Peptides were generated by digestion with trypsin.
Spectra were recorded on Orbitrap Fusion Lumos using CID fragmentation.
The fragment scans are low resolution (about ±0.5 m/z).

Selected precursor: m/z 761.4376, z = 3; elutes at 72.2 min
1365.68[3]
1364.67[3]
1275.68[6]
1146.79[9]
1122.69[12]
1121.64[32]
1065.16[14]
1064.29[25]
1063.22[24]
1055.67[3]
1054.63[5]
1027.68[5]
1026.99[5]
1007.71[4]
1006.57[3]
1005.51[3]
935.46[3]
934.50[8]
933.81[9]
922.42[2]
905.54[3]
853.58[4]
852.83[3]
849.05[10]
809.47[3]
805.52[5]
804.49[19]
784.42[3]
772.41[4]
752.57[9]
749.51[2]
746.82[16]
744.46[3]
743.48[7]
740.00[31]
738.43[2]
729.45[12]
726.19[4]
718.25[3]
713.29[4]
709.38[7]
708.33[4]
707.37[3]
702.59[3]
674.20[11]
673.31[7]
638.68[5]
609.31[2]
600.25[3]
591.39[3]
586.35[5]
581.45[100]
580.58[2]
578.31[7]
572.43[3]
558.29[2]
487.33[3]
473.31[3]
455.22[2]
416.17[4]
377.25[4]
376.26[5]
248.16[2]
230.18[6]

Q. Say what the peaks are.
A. 376.26 y1, 578.31 y3, 707.37 y4, 804.49 y5, 581.45 y6 2+, 674.20 y8 2+, 849.05 y11 2+, 905.54 y12 2+, 933.81 y13 2+, 416.17 b1, 473.31 b2, 586.35 b3, 673.31 b4, 772.41 b5, 1006.57 b7, 1121.64 b8, 740.00 b9 2+, 746.82 y9-H2O 2+, 455.22 b2-H2O, 558.29 a3, 1122.69 b8 isotope

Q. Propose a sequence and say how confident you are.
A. (tmt)-WGLSVYADK(tmt)PETTK(tmt) [very high, 99%]

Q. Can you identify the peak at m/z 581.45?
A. The ion y6 2+ gives the peak at m/z 581.45; it corresponds to the last 6 residues (KPETTK), charge 2+.